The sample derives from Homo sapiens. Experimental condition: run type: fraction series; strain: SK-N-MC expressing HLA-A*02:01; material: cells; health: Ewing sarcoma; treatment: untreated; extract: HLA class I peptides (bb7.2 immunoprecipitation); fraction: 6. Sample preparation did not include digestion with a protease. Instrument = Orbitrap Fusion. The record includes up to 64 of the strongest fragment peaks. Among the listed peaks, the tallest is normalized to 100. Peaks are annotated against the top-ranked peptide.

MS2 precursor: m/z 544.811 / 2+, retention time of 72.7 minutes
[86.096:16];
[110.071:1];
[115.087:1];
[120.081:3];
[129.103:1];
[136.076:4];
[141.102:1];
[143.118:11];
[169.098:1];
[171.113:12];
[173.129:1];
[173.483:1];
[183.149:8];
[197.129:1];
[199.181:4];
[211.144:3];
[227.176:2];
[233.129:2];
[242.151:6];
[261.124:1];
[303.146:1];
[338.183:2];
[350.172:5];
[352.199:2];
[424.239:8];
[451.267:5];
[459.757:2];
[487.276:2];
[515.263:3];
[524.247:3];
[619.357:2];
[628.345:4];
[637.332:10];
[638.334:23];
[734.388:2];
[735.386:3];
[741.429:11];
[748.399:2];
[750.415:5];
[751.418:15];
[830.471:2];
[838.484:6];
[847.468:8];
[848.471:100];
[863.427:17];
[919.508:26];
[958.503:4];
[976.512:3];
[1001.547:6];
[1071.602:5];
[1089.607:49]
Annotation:
immonium L/I	86.096
b2	171.113
a2	143.118
y5	637.332
y7(2+)	424.239
y7	847.468
b3	242.151
y3	451.267
y6	750.415
immonium Y	136.076
y8(2+)	459.757
Peptide call: GLAPLGEYRL, 99%
Modifications: none | Elemental formula: C50H81N13O14 | Calculated monoisotopic mass: 1087.6026 Da | Intensity explained: 21% | Protein: Modulator of apoptosis 1 (MOAP1, Q96BY2) | Protein positions: 42-51 | Measured neutral mass: 1087.607 Da
Looks chimeric with: LLDESRPLF (2+, m/z 545.30): b2 227.176, y5 619.357, y6 748.399, y7 863.427, y8 976.512